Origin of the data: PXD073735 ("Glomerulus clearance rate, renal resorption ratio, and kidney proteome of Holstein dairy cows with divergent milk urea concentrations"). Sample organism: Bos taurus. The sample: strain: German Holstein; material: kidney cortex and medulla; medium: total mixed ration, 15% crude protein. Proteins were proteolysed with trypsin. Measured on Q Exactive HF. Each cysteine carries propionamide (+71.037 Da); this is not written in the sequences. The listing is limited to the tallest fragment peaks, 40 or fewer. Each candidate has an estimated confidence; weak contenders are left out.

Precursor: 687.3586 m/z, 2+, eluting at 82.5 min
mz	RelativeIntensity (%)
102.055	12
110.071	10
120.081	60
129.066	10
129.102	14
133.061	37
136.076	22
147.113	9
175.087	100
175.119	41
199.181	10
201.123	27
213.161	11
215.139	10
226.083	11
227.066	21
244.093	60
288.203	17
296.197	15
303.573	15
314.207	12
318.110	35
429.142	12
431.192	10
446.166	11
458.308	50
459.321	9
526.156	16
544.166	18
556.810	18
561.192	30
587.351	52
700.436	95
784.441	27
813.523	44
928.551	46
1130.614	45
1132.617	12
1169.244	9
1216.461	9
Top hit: DQW(+15.99)DIIEGLIR, 0.90
Chemical formula: C61H96N16O20 | Intensity explained: 58% | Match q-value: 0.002 | Residues whose order the peaks leave open: D1-Q2, G8-L9
Fragment matches:
175.119,y1 +R
288.203,y2 +I
458.308,y4 +GL
587.351,y5 +E
700.436,y6 +I
813.523,y7 +I
928.551,y8 +D
1130.614,y9 +W(+15.99)
244.093,b2 +DQ
446.166,b3 +W(+15.99)
561.192,b4 +D
556.810,y9-H2O^2+
226.083,b2-H2O
227.066,b2-NH3
429.142,b3-NH3
544.166,b4-NH3
318.110,int W(+15.99)D
431.192,int W(+15.99)DI
102.055,E immonium